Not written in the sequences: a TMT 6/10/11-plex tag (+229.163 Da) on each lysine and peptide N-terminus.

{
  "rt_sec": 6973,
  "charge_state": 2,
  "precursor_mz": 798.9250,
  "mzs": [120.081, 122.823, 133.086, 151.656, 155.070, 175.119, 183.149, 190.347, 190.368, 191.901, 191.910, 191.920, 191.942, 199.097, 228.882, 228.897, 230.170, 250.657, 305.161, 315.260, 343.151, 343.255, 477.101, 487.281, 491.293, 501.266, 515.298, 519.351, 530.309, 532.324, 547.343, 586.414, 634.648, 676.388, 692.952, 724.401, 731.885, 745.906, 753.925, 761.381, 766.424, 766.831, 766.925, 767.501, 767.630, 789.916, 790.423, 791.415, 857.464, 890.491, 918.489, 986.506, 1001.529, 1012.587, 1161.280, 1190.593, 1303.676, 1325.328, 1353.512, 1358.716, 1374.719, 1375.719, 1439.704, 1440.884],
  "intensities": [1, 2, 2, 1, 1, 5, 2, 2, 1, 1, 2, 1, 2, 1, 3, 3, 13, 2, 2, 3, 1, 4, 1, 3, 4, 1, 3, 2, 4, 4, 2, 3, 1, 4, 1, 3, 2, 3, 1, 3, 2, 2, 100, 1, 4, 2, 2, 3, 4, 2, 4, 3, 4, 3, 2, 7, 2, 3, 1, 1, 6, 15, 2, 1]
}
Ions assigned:
m/z 175.119: y1
m/z 532.324: y4
m/z 343.255: b1
m/z 547.343: b3
m/z 676.388: b4
m/z 790.423: b6
m/z 918.489: b7
m/z 305.161: y2-NH3
m/z 515.298: y4-NH3
m/z 857.464: y8-CH4SO
m/z 986.506: y9-CH4SO
m/z 1190.593: y11-CH4SO
m/z 1001.529: b8-CH4SO
m/z 315.260: a1
m/z 519.351: a3
m/z 890.491: a7
m/z 766.925: precursor-CH4SO^2
m/z 789.916: precursor-H2O^2
m/z 120.081: imm. F
m/z 230.170: cleaved tag
Proposed sequence: LGFEGGQM[Oxidation]PLFR
Match confidence: 90%
Runners-up: none in contention
Precursor mass error: +1.4 ppm
Intensity explained: 61%
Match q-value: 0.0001
Protein match: Large ribosomal subunit protein uL15 (rplO, A0AAX0JYY6)
Protein positions: 48-59
Protein's organism: Lacticaseibacillus rhamnosus
Neutral mass: 1595.835 Da

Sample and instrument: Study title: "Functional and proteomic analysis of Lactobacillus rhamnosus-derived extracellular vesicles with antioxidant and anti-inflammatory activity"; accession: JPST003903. Source species: Lacticaseibacillus rhamnosus. Conditions of this sample: strain: BS-Pro-8 (KCTC 15876BP); material: bacterial vesicles (extracellular vesicles and cell-derived vesicles, pooled); method: TMT 6-plex, nano-LC C18, Orbitrap Exploris 480; tmt channels: extracellular vesicles and cell-derived vesicles. Digestion of the proteins employed trypsin. Ion dissociation was performed by HCD.